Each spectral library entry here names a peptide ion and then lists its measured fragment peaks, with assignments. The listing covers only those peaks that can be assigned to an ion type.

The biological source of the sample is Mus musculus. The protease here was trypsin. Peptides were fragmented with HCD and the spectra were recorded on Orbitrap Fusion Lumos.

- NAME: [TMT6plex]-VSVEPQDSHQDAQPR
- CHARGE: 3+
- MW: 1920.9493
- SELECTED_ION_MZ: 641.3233
       m/z     I(rel) assignment
--------------------------------
   175.119          4         y1
   197.103          3 int. SH-CO
   225.098          8    int. SH
   226.119          7    int. PQ
   230.170         11  whole tag
   255.145         14     y2-NH3
   266.125          3    int. HQ
   272.172         12         y2
   301.244          7         a1
   329.239         11         b1
   341.146         12   int. PQD
   398.260          2     b2-H2O
   400.230          3         y3
   416.271         20         b2
   426.210         11       y7²⁺
   428.178          2  int. PQDS
   468.184          2  int. QDSH
   469.726          5       y8²⁺
   471.268         40         y4
   487.344          9         a3
   497.329          5     b3-H2O
   515.339         30         b3
   527.239          2       y9²⁺
   582.756          3  y10-NH3²⁺
   586.295         27         y5
   604.809          2       b9²⁺
   616.387         14         a4
   635.321          3 parent-H2O³⁺
   635.649          4 parent-NH3³⁺
   644.382        100         b4
   668.839          4      b10²⁺
   696.342          5     y6-H2O
   697.326         11     y6-NH3
   714.353         53         y6
   717.839          2  b11-NH3²⁺
   726.352          8      b11²⁺
   741.435          3         b5
   761.871          3      b12²⁺
   841.498          3         a6
   851.412         19         y7
   869.493          6         b6
   920.434          3     y8-H2O
   938.444         21         y8
   966.509          2     b7-H2O
   967.494          2     b7-NH3
   984.520         27         b7
  1043.556          3         a8
  1053.470         21         y9
  1053.544          6     b8-H2O
  1054.529          2     b8-NH3
  1071.552         16         b8
  1164.504          4    y10-NH3
  1181.530          6        y10
  1278.582         15        y11
//
Assignment confidence: 0.99

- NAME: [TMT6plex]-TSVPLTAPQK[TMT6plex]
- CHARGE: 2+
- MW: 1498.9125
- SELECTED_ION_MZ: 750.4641
       m/z     I(rel) assignment
--------------------------------
   230.170         65  whole tag
   294.182          4 int. PLT-H2O
   312.191          4   int. PLT
   331.218         18         b1
   376.276         41         y1
   390.255          7         a2
   400.241          6     b2-H2O
   418.250         52         b2
   487.309          5     y2-NH3
   489.324         46         a3
   492.307          5       y7²⁺
   499.307         11     b3-H2O
   504.334          7         y2
   517.319         69         b3
   601.387        100         y3
   672.425         31         y4
   727.456         12         b5
   773.473         22         y5
   828.500         20         b6
   886.556          6         y6
   899.540         12         b7
   965.604          4     y7-H2O
   983.608         73         y7
  1082.673          5         y8
  1169.705          7         y9
//
Assignment confidence: 0.99